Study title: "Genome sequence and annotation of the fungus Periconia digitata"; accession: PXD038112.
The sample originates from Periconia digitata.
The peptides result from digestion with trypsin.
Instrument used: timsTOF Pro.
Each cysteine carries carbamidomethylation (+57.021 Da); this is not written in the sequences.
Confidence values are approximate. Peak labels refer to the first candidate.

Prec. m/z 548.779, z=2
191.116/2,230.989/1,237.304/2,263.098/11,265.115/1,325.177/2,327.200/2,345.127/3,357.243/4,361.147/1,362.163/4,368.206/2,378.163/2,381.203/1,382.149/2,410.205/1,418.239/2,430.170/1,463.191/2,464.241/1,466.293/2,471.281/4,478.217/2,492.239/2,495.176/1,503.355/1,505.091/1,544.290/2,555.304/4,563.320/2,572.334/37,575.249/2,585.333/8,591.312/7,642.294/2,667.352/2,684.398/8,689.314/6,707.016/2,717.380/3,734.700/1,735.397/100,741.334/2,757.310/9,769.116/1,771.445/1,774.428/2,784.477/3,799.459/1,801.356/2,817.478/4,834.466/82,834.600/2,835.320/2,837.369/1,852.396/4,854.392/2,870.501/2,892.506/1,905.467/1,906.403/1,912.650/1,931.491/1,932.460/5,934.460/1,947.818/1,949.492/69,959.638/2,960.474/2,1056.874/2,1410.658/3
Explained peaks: 357.243 is y3 | 572.334 is y5 | 735.397 is y6 | 368.206 is y6^2+ | 834.466 is y7 | 949.492 is y8 | 263.098 is b2 | 362.163 is b3 | 555.304 is y5-NH3 | 717.380 is y6-H2O | 931.491 is y8-H2O | 265.115 is YT internal | 378.163 is DVY internal | 492.239 is YTNL internal
First choice: FDVYTNLPK
Confidence: 99%
Elemental formula: C52H77N11O15; Intensity explained: 71%; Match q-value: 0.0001; Source protein: Vacuolar protein sorting-associated protein 17 (PDIGIT_LOCUS7819, A0A9W4UH22); Position in protein: 149-157; Measured neutral mass: 1095.543 Da; Residues whose order the peaks leave open: T5-N6, L7-K9